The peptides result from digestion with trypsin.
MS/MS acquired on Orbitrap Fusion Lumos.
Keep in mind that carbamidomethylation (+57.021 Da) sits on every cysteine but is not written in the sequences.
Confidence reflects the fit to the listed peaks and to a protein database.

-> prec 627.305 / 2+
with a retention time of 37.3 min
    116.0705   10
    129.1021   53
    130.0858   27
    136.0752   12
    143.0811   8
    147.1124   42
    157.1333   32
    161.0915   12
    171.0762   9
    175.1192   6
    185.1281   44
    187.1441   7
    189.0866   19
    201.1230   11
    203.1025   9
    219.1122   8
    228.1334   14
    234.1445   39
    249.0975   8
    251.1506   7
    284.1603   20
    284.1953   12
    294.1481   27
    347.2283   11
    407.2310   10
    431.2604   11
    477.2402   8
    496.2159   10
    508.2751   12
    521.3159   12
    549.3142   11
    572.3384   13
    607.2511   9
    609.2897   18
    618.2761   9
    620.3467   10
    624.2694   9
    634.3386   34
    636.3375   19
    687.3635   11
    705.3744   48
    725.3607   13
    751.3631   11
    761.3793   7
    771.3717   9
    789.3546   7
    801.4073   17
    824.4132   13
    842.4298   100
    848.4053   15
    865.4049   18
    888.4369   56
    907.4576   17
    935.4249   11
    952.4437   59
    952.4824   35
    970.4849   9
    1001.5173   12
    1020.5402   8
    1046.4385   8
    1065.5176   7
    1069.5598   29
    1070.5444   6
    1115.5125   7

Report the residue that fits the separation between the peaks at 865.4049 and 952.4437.
The interval measures 87.0388 and matches serine (S), residue mass 87.0320.

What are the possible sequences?
STISNDGATIM[Oxidation]K
Match confidence: 99%

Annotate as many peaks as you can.
y(1)-H2O (129.1021), y(1)-NH3 (130.0858), y(1) (147.1124), a(2) (161.0915), b(2)-H2O (171.0762), b(2) (189.0866), b(3)-H2O (284.1603), y(2) (294.1481), y(3) (407.2310), y(4) (508.2751), y(6)-CH4SO (572.3384), b(6) (618.2761), y(6) (636.3375), y(7)-CH4SO (687.3635), y(7) (751.3631), y(8)-CH4SO (801.4073), y(8) (865.4049), y(9)-CH4SO (888.4369), y(9) (952.4437), y(10)-CH4SO (1001.5173), y(10) (1065.5176)
Probably mixed in: ALVQHAGTELSK, 2+, precursor 627.35. Ions: b(2) (185.1281), y(2) (234.1445), b(3) (284.1953), y(3) (347.2283), b(5) (549.3142), b(6) (620.3467), y(6) (634.3386), y(7) (705.3744), y(8) (842.4298), b(9) (907.4576), b(10) (1020.5402), y(10) (1069.5598)